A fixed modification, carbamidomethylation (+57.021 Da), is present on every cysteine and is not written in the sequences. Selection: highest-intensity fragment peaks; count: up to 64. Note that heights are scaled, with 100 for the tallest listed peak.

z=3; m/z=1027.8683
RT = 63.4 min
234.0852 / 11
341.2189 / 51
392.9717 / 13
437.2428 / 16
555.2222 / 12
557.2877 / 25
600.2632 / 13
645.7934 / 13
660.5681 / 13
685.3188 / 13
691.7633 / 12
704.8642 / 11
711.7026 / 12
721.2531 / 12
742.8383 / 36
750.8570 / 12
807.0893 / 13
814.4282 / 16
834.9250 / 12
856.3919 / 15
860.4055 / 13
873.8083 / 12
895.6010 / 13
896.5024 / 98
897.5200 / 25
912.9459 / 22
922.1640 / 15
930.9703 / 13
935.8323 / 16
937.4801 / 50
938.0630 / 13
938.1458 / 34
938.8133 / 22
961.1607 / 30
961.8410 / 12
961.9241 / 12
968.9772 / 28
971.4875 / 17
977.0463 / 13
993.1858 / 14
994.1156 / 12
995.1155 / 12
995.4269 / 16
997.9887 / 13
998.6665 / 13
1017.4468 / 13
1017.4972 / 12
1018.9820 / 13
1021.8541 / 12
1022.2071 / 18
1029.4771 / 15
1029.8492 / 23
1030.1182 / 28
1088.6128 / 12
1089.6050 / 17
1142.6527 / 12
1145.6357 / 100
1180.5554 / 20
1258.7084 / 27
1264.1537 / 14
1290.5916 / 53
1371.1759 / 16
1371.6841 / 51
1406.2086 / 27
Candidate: TVAPSTCSKPTCPPPELLGGPSVFIFPPK
Probability correct: 0.90
Could also be: none
Modifications: only the fixed ones
Formula: C141H221N33O40S2
Calculated monoisotopic mass: 3080.5715 Da
Explained intensity: 48%
Backbone bonds with an ion: 9 of 28
Observed mass: 3080.583 Da
Order not shown by the fragments: T1-V2, P4-T6, C7-C12, P15-L17, G20-F26, P27-K29
Identified fragments: 341.2189 y3, 1088.6128 y10, 1145.6357 y11, 1258.7084 y12, 896.5024 y17(2+), 937.4801 y26(3+), 961.1607 y27(3+), 557.2877 b6, 1290.5916 b12, 645.7934 b12(2+), 742.8383 b14(2+), 968.9772 b18(2+), 1371.1759 b26(2+), 685.3188 b13-18(2+), 1017.4972 b20-17(2+), 1021.8541 prec-18(3+), 1022.2071 prec-17(3+), 1371.6841 b26(2+) isotope

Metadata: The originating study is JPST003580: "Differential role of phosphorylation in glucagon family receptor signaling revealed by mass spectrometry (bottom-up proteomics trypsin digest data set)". Sample origin: Homo sapiens. Sample conditions: strain: FreeStyle 293-F; material: cells; treatment: vehicle (DMSO); time: 10 min. The enzyme used for digestion was trypsin.